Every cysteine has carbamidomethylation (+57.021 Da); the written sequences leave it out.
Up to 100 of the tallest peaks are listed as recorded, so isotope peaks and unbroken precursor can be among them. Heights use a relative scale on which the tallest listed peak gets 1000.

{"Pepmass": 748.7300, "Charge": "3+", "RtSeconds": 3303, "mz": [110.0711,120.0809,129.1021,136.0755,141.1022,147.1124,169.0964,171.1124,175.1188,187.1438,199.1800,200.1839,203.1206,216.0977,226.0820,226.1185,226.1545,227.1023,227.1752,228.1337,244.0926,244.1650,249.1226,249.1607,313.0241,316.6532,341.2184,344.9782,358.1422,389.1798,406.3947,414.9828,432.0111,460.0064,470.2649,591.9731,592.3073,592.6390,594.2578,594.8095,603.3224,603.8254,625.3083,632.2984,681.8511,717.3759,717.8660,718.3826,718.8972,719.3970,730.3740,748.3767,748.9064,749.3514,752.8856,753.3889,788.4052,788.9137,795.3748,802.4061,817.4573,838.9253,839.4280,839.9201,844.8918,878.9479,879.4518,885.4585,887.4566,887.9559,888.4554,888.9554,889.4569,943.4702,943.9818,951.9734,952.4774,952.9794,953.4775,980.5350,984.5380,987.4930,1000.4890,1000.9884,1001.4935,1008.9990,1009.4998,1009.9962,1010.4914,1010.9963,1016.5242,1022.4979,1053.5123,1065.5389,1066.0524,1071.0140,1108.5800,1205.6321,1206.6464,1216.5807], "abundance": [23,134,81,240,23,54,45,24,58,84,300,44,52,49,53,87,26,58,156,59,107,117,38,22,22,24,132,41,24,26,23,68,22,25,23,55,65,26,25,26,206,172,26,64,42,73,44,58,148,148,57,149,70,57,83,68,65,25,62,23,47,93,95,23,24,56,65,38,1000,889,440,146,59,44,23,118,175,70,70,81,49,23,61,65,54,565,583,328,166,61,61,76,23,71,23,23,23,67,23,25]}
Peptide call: IINEPTAAAIAYGLDKGGQGER
Probability correct: 55%
Runners-up: another sequence or form (confidence 45%)
What each peak is: 175.12 -> y1, 1016.52 -> y10, 717.87 -> y14++, 952.48 -> y19++, 227.18 -> b2, 341.22 -> b3, 470.26 -> b4, 878.95 -> y18-H2O++, 943.47 -> y19-H2O++, 1000.49 -> y20-H2O++, 199.18 -> a2, 136.08 -> Imm-Y, 200.18 -> a2 iso1, 879.45 -> y18-H2O++ iso1, 952.98 -> y19++ iso1, 953.48 -> y19++ iso2, 1000.99 -> y20-H2O++ iso1, 1001.49 -> y20-H2O++ iso2

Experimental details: Sample origin: Homo sapiens. Protease: trypsin. Fragmentation type: HCD.